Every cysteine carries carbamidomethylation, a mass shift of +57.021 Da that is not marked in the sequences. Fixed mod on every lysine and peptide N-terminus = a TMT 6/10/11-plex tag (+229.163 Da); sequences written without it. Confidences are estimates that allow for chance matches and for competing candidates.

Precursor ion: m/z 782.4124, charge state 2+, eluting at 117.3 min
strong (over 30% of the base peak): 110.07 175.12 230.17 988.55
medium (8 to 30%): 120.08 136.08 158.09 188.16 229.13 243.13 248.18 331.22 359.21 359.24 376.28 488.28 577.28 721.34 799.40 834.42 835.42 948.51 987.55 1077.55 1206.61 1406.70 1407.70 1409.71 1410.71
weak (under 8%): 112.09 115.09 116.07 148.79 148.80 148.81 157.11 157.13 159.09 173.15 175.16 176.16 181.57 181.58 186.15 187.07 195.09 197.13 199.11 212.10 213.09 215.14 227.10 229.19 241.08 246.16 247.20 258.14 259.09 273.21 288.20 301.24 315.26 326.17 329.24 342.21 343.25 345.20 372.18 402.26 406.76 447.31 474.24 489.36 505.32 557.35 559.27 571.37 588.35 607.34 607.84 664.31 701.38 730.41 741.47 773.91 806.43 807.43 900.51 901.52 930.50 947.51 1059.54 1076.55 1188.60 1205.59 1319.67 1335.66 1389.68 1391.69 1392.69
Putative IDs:
- EW(diox)SGLLEELAR | 0.90
Modified residues: dioxidation on W2
Calculated monoisotopic mass: 1562.8143 Da
Error: -2.6 ppm
Share of listed intensity explained: 43%
Organism: Mus musculus
Stretches of unproven order: none
Fragment assignments:
imm R-NH3 112.09
y1-H2O 157.11
y1-NH3 158.09
imm W 159.09
y1 175.12
y2-NH3 229.13
whole tag 230.17
y2 246.16
int SGL 258.14
a1 331.22
y3-NH3 342.21
b1 359.21
y3 359.24
int LEE 372.18
y4 488.28
b2-H2O 559.27
b2 577.28
b3 664.31
b4 721.34
y6 730.41
a5 806.43
b5 834.42
b5 M+1 835.42
y8 900.51
b6 947.51
y9 987.55
b7 1076.55
b7 M+1 1077.55
y10-NH3 1188.60
b8 1205.59

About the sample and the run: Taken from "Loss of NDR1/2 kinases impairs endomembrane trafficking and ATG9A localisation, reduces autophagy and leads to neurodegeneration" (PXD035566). This one is from Mus musculus. Experimental condition: strain: C57BL/6J background; material: hippocampus; time: postnatal day 20; extract: total proteome (phospho-enrichment flow-through), high-pH reversed-phase fraction; tmt mix: 5 control and 5 Ndr1/2 double knockout hippocampi; fraction: high-pH fraction 4. Protein cleavage by trypsin. Run on Orbitrap Eclipse, fragmented with HCD.